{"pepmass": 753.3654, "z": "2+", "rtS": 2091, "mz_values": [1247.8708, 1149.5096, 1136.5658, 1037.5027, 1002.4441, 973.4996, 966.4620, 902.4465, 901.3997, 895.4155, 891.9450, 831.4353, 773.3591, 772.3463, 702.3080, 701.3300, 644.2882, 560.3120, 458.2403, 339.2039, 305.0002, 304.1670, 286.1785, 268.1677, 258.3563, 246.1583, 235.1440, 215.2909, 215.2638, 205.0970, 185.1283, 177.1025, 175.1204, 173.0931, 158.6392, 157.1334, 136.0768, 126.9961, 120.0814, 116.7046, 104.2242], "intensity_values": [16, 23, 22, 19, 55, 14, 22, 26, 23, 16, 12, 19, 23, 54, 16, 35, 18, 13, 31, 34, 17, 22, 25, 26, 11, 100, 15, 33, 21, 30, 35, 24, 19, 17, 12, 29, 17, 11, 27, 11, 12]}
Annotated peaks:
175.12	y1 +R
246.16	y2 +A
458.24	y4 +PD
644.29	y6 +GE
701.33	y7 +G
772.35	y8 +A
901.40	y9 +E
1002.44	y10 +T
1149.51	y11 +F
185.13	b2 +AL
286.18	b3 +T
268.17	b3-H2O
339.20	b4-H2O
157.13	a2
173.09	int. TA
120.08	imm F
Best match: ALTAFTEAGGEPDAR (confident, 99%)
Calculated mass: 1504.7158 Da
Mass error: +0.3 ppm
Intensity explained: 55%
Order taken from the database: A1-L2, G10-E11, P12-D13

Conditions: This one is from Mycobacterium tuberculosis. Sample conditions: material: cells; medium: Middlebrook 7H9 with OADC; extract: whole-cell lysate, in-gel trypsin digest. For digestion, trypsin was used. MS instrument: Q Exactive.